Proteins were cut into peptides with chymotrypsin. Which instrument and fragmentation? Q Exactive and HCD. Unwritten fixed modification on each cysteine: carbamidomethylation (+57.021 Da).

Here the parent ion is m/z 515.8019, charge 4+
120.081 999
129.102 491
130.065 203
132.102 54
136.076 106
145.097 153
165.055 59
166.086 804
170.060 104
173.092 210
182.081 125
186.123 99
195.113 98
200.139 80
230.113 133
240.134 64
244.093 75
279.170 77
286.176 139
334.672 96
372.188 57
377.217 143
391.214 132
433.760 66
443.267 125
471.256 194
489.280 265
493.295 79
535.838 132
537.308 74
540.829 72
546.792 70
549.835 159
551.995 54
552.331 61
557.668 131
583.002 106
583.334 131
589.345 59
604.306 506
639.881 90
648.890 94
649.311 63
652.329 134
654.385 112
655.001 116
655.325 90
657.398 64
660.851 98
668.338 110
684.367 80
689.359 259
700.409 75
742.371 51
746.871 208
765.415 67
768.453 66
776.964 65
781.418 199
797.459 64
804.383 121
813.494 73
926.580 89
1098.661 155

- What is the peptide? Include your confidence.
    TALIKRNSTIPTKQTQIF (confidence 99%)

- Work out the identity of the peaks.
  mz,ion
120.081,F immonium
145.097,a2+
166.086,y1+
173.092,b2+
279.170,y2+
286.176,b3+
433.760,b8-H2O++
471.256,QTQI internal
493.295,b9++
540.829,b10-H2O++
549.835,b10++
551.995,b15+++
552.331,b15+++ isotope
639.881,b12-H2O++
648.890,b12++
684.367,PTKQTQ internal
768.453,b14-NH3++
776.964,b14++
1098.661,b10+

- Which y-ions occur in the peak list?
  y1 and y2.